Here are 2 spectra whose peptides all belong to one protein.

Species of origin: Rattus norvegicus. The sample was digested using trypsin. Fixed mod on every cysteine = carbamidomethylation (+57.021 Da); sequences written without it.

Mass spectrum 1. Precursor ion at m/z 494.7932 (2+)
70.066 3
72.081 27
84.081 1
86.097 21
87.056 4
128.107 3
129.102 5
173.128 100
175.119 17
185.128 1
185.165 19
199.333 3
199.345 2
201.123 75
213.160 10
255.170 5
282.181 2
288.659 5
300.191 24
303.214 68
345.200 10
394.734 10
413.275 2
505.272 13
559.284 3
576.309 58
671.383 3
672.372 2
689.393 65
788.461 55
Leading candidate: SIVLASDKR
Probability: 99%
Not ruled out: none
Assignments:
72.081,Imm-V
84.081,Imm-K-NH3
86.097,Imm-L/I
173.128,a2
175.119,y1
185.128,int(LA)
185.165,int(IV-CO)
201.123,b2
213.160,int(IV)
282.181,b3-H2O
288.659,y5 2+
300.191,b3
303.214,y2
345.200,y6 2+
394.734,y7 2+
413.275,b4
505.272,y4
559.284,y5-NH3
576.309,y5
671.383,y6-H2O
672.372,y6-NH3
689.393,y6
788.461,y7

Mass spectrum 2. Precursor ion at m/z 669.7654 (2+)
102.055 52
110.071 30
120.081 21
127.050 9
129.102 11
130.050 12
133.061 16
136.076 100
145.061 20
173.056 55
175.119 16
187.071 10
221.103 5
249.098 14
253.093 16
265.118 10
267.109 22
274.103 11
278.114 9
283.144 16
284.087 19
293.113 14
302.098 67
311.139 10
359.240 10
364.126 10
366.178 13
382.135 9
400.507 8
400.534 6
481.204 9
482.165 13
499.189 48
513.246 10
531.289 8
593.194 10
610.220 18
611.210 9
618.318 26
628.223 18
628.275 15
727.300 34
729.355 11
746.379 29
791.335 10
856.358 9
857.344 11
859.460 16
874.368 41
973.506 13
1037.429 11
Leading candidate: DGEYFVEHDGGN
Probability: 99%
Not ruled out: none
Assignments:
102.055,Imm-E
110.071,Imm-H
120.081,Imm-F
133.061,y1
136.076,Imm-Y
145.061,a2
173.056,b2
187.071,int(GE)
249.098,int(EH-H2O)
253.093,int(HD)
265.118,int(EY-CO)
267.109,int(EH)
274.103,a3
283.144,int(YF-CO)
284.087,b3-H2O
293.113,int(EY)
302.098,b3
311.139,int(YF)
364.126,int(EHD-H2O)
366.178,int(VEH)
382.135,int(EHD)
481.204,int(VEHD)
482.165,y5-NH3
499.189,y5
513.246,int(FVEH)
610.220,y6-H2O
611.210,y6-NH3
727.300,y7
856.358,y8-H2O
857.344,y8-NH3
874.368,y8
1037.429,y9

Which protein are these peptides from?
RCG31930 (Mup4, A0A8I6A4R9).

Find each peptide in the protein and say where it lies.
SIVLASDKR (40-48), DGEYFVEHDGGN (96-107).

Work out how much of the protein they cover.
covered=21; length=181 residues; coverage=12%